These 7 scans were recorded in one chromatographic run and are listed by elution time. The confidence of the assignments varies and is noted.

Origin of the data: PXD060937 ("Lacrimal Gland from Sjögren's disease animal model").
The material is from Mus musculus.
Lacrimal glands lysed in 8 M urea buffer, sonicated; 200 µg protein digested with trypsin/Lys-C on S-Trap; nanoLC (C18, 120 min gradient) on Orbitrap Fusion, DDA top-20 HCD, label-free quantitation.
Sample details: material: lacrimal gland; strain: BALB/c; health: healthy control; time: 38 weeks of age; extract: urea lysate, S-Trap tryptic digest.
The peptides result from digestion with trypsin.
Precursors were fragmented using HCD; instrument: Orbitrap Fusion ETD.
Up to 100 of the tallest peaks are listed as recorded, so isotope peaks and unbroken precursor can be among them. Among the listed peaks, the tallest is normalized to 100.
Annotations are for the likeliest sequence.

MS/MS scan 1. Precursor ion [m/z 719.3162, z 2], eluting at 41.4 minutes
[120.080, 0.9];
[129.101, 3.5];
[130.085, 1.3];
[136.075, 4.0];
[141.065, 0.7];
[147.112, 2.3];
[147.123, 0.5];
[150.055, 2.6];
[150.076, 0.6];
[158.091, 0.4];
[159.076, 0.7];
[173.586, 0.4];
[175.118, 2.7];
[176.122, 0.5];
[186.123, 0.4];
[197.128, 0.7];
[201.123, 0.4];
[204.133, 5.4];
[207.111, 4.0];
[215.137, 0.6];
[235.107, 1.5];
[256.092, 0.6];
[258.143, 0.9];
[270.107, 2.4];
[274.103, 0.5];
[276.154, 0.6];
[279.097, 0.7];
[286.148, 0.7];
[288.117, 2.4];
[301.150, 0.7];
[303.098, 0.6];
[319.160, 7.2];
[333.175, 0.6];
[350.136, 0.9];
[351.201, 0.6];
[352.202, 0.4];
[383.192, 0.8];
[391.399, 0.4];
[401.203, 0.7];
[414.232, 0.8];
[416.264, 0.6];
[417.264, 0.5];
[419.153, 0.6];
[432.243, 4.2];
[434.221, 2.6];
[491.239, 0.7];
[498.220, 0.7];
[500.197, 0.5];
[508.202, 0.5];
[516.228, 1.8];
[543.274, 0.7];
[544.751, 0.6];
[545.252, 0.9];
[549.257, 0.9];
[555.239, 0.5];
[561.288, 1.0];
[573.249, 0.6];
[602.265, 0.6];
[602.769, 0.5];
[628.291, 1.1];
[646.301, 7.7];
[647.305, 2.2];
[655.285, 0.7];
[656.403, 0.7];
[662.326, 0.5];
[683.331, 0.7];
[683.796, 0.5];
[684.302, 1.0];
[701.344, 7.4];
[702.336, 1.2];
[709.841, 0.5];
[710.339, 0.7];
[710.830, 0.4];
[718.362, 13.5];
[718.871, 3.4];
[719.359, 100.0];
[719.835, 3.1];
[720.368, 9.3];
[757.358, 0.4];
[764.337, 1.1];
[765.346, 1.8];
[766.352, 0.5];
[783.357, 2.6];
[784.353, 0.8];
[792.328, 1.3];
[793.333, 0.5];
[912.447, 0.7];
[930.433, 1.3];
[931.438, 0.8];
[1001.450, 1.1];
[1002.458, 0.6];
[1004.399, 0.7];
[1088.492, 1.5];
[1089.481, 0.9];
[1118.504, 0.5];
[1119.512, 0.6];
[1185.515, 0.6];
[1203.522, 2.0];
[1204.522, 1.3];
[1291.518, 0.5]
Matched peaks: 646.301: y6; 207.111: a2; 136.075: immonium Y; 129.101: y1-H2O; 434.221: y4; 783.357: y7; 288.117: int. TGE; 270.107: int. TGE-H2O; 147.112: y1; 647.305: y6 isotope; 1203.522: y11; 765.346: y7-H2O; 1088.492: y10; 235.107: b2; 1204.522: y11 isotope; 930.433: y8; 130.085: y1-NH3; 792.328: b7; 764.337: a7; 628.291: y6-H2O; 1001.450: y9; 120.080: immonium F; 350.136: b3; 258.143: y2-H2O; 549.257: y5; 931.438: y8 isotope; 784.353: y7 isotope; 1004.399: b9; 333.175: y3; 276.154: y2; 1185.515: y11-H2O; 544.751: y10++; 1002.458: y9 isotope; 419.153: b4-H2O; 602.265: y11++; 256.092: int. DSA-H2O; 602.769: y11++ isotope; 1291.518: b12; 500.197: int. PDTGE; 766.352: y7-H2O isotope; 683.796: y12++; 508.202: b5; 793.333: b7 isotope; 274.103: int. DSA
Candidate: AYDSAFHPDTGEK
Certainty: 0.99
Bond coverage: 12 of 12; From protein: Sideroflexin-1 (Sfxn1, Q99JR1); Taxon: Mus musculus; Measured neutral mass: 1436.618 Da; Order not shown by the fragments: none

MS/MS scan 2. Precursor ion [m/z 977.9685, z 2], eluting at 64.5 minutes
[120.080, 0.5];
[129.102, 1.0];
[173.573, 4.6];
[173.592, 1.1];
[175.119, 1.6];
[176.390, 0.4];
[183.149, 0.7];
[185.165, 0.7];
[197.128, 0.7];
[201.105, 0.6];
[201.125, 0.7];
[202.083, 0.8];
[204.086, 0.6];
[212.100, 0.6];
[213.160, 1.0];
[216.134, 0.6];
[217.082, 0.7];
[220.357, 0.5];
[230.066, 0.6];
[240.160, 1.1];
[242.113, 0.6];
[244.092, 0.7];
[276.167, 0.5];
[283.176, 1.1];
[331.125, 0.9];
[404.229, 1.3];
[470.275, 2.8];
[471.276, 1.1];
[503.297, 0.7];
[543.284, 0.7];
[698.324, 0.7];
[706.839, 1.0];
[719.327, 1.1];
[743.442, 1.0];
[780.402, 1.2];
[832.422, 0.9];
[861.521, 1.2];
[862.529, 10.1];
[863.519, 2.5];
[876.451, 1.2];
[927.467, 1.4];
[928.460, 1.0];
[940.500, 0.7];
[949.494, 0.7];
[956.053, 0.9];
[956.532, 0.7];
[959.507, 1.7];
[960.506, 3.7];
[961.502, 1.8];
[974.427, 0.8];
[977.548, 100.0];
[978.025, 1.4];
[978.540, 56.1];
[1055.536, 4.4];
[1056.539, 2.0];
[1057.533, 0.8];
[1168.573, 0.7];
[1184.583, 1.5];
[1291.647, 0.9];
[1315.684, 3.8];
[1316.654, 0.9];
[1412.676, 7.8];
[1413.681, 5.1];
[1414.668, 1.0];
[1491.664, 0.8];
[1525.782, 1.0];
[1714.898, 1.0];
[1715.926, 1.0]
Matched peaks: 1412.676: y12; 1413.681: y12 isotope; 1055.536: y9; 1056.539: y9 isotope; 175.119: y1; 1184.583: y10; 927.467: y7; 404.229: y3; 780.402: y6; 213.160: b2; 706.839: y12++; 331.125: int. SNE; 1057.533: y9 2nd isotope; 185.165: a2; 503.297: y4; 543.284: b5; 698.324: y12-NH3++; 276.167: y2; 120.080: immonium F
Candidate: LVSNEPMEGAFNYVQTR
Certainty: 0.99
Bond coverage: 10 of 16; From protein: Prolactin-inducible protein homolog (Pip, P02816); Taxon: Mus musculus; Measured neutral mass: 1953.922 Da; Order not shown by the fragments: L1-V2, S3-E5, P6-M7, G9-A10, N12-Y13

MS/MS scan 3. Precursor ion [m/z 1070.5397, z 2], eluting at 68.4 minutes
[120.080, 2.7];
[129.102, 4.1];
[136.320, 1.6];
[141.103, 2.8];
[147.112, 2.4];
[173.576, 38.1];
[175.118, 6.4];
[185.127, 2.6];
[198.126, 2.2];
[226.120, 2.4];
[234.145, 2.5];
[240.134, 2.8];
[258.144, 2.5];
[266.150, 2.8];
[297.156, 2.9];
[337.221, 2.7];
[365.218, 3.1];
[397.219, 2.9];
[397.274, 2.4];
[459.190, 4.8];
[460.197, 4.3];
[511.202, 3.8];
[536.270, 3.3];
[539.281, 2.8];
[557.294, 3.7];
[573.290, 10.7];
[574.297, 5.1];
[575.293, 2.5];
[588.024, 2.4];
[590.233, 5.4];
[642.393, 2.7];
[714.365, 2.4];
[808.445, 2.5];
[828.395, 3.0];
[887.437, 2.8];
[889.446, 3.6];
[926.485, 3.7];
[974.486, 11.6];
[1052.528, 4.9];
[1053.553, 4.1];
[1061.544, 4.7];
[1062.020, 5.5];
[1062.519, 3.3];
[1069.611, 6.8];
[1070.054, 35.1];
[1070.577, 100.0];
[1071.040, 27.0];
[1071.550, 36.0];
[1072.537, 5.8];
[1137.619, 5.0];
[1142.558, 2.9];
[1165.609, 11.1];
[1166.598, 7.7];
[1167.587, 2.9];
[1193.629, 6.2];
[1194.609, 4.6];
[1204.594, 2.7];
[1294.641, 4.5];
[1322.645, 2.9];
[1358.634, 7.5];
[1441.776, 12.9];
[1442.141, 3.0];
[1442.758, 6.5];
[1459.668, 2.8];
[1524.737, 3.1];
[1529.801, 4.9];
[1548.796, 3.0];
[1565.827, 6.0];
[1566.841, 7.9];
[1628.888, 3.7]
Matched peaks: 974.486: y10; 1165.609: b10; 1358.634: y14-NH3; 1052.528: b9; 1529.801: b14; 1061.544: parent-NH3++; 129.102: y1-H2O; 511.202: y5; 1628.888: b15; 365.218: int. PPAV; 266.150: int. PPA; 120.080: immonium F; 234.145: y2; 147.112: y1
Candidate: SRPYLFSNSLPPAVVGC[Methylthio]ASK with an M+1 precursor
Certainty: 0.90
Bond coverage: 6 of 19; From protein: 2-amino-3-ketobutyrate coenzyme A ligase, mitochondrial (Gcat, O88986); Taxon: Mus musculus; Measured neutral mass: 2139.065 Da (M+1 peak); Order not shown by the fragments: S1-S9, P11-V14, G16-A18

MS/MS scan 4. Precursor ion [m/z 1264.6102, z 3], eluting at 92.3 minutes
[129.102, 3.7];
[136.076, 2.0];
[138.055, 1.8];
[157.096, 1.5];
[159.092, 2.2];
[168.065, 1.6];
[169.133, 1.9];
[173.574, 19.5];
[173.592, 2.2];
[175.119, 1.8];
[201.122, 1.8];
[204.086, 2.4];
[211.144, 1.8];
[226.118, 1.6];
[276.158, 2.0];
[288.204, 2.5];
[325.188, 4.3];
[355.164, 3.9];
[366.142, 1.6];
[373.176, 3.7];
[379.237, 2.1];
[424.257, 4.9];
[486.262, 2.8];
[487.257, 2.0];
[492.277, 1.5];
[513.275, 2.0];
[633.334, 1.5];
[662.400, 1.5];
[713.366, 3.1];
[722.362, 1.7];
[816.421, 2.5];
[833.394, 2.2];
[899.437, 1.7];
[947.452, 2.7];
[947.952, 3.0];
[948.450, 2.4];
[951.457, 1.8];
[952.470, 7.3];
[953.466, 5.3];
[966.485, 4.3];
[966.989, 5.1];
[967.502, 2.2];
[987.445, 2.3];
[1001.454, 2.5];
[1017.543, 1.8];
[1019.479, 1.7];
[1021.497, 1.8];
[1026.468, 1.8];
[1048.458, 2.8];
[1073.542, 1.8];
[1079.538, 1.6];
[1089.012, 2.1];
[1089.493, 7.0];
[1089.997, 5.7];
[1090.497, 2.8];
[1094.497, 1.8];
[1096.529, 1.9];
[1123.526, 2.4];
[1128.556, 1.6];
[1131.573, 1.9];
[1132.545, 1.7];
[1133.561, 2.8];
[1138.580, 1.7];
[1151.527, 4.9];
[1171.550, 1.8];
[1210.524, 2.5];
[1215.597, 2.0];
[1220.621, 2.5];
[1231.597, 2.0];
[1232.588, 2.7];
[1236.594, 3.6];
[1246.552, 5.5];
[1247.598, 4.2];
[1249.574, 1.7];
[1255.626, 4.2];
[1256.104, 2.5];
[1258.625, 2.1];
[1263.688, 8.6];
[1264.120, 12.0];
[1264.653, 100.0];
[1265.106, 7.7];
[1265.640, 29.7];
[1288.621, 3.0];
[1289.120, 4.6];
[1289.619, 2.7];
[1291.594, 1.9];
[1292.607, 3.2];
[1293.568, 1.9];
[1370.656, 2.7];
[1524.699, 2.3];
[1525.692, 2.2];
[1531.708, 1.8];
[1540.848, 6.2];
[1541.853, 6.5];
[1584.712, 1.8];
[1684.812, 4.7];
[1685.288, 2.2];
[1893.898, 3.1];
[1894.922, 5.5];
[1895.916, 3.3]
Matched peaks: 424.257: b4; 1289.120: y23++ isotope; 1895.916: parent++; 1288.621: y23++; 1289.619: y23++ 2nd isotope; 816.421: y7; 159.092: immonium W; 1258.625: parent-NH3+++; 136.076: immonium Y; 276.158: y2; 1215.597: b11; 169.133: a2; 1131.573: y10; 1171.550: y21++
Candidate: VPLNPFQANAYPHGFVDC[Methylthio]SSIDKLDLSPWASVKE with an M+1 precursor
Certainty: 0.85
Bond coverage: 6 of 33; From protein: Lactoperoxidase (Lpo, Q5SW46); Taxon: Mus musculus; Measured neutral mass: 3790.809 Da (M+1 peak); Order not shown by the fragments: V1-N4, P5-Y11, P12-H13, G14-L24, D25-S27, P28-V32, K33-E34

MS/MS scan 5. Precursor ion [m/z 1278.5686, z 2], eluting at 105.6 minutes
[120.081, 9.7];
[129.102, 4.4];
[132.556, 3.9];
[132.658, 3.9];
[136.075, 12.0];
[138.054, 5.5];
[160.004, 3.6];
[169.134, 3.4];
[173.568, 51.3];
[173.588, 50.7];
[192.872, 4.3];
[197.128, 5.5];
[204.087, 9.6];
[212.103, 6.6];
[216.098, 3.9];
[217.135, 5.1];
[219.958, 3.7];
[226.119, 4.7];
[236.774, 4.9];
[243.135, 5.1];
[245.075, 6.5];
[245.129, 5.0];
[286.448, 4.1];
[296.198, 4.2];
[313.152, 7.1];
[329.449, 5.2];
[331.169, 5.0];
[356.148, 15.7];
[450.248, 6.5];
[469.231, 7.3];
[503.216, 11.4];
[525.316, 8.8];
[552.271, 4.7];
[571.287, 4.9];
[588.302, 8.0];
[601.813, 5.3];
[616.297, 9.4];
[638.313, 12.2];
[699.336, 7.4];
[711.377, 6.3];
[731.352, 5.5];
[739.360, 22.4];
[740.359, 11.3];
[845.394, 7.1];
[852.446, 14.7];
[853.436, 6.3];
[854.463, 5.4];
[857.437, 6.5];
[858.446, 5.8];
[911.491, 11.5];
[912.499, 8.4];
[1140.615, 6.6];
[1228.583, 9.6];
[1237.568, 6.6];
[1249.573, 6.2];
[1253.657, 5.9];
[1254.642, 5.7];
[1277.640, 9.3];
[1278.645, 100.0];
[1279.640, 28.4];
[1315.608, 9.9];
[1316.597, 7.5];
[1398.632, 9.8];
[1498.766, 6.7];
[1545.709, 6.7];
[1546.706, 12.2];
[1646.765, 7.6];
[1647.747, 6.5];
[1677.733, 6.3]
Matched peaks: 739.360: y6; 356.148: int. PEE; 852.446: y7; 1546.706: y13-CH4SO isotope; 638.313: y5; 503.216: b4; 740.359: y6 isotope; 1315.608: y11; 1398.632: y12-CH4SO; 120.081: immonium F; 1228.583: y10; 616.297: b5; 588.302: a5; 1646.765: y14-CH4SO; 699.336: b6-H2O; 469.231: int. PEEL; 845.394: b7; 1545.709: y13-CH4SO; 450.248: y3; 217.135: a2; 245.129: b2
Candidate: FPEELTQTFM[Oxidation]SC[Methylthio]NLITGMFQR with an M+1 precursor
Certainty: 0.80
Lower-ranked matches: FPEELTQ[Deamidated]TFM[Oxidation]SC[Methylthio]NLITGMFQR 0.15
The 1 Da shift has two readings: isotope or deamidation.
From protein: Elongation factor 1-gamma (Eef1g, Q9D8N0); Taxon: Mus musculus; Measured neutral mass: 2555.123 Da (M+1 peak)

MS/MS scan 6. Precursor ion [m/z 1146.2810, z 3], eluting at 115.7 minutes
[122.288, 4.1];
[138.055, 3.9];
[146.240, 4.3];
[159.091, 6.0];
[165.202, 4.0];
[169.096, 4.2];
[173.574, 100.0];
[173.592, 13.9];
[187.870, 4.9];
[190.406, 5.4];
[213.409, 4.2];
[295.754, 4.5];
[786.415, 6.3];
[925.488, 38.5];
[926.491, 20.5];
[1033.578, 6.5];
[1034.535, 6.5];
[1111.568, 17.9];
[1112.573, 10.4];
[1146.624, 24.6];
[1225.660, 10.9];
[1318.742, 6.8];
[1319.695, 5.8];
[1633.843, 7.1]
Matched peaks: 925.488: y11; 926.491: y11 isotope; 1111.568: y12; 1112.573: y12 isotope; 1033.578: b11; 159.091: immonium W
Candidate: LPALEQGPGGLWVWGAPAVAQLLWPAGLGGPGGSR with an M+1 precursor
Certainty: 0.60
Measured neutral mass: 3435.821 Da (M+1 peak)

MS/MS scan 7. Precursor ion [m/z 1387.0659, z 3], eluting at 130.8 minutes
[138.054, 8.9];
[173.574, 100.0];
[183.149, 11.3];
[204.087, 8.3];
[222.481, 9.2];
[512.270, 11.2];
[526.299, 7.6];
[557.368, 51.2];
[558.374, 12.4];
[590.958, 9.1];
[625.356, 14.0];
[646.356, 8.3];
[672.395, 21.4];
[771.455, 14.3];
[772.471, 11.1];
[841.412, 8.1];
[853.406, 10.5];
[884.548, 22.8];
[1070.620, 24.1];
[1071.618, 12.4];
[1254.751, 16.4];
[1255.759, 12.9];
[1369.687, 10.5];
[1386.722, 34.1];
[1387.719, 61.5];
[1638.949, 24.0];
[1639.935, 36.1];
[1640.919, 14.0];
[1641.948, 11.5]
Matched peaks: 557.368: y5; 1070.620: y9; 1638.949: y15; 884.548: y8; 672.395: y6; 1254.751: y11; 771.455: y7; 625.356: b6; 1255.759: y11 isotope; 558.374: y5 isotope; 1071.618: y9 isotope; 512.270: b5
Candidate: VSDPLIGGTYM[Oxidation]TLLNTVSNLGGNWPSTVALWLVDPLTVK with an M+1 precursor
Certainty: 0.45
Lower-ranked matches: VSDPLIGGTYMTLLNTVSNLGGNW[Oxidation]PSTVALWLVDPLTVK with an M+1 precursor 0.10
The doubt is over which residue is modified.
Measured neutral mass: 4158.176 Da (M+1 peak)